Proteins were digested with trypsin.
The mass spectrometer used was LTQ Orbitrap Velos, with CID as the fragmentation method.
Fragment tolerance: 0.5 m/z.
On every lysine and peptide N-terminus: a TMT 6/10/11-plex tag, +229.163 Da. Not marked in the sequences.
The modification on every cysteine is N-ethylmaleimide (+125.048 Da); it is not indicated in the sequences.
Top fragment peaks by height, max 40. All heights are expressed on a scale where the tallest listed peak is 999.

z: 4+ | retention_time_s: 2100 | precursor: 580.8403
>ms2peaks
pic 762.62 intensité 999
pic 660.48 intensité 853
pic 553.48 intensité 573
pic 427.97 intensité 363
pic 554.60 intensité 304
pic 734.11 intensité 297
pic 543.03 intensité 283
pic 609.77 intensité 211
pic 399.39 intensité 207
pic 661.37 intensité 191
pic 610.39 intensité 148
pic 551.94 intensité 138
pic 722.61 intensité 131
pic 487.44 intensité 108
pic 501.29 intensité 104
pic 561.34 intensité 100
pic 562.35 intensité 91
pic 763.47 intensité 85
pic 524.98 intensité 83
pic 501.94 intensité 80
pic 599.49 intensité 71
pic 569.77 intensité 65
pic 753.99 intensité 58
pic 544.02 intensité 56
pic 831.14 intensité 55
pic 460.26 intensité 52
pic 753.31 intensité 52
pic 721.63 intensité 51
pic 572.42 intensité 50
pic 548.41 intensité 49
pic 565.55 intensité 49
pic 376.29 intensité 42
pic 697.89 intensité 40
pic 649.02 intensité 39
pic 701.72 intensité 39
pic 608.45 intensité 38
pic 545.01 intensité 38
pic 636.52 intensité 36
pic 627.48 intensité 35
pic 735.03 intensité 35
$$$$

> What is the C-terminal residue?
The residue is lysine (K).

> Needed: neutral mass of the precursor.
By the relation M = (m/z − 1.00728) × 4, M is 2319.332 Da.

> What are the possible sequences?
TVMVHGFTLGEKGEK
How sure: near certain, 99%
Close rivals: -

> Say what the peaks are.
376.29	y1
399.39	b5 2+
427.97	b6 2+
501.29	b7 2+
524.98	y5 2+
543.03	b8-H2O 2+
551.94	b8 2+
553.48	y6 2+
561.34	b3
608.45	b9 2+
609.77	y7 2+
660.48	b4 or y8 2+
734.11	y9 2+
762.62	y10 2+
831.14	y11 2+

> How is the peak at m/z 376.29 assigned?
m/z 376.29 corresponds to y1, i.e. the last residue (K), charge 1+.

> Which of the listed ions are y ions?
y1, y5, y6, y7, y9, y10 and y11.

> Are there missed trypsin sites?
The missed-cleavage count is 1, with no cut after K12.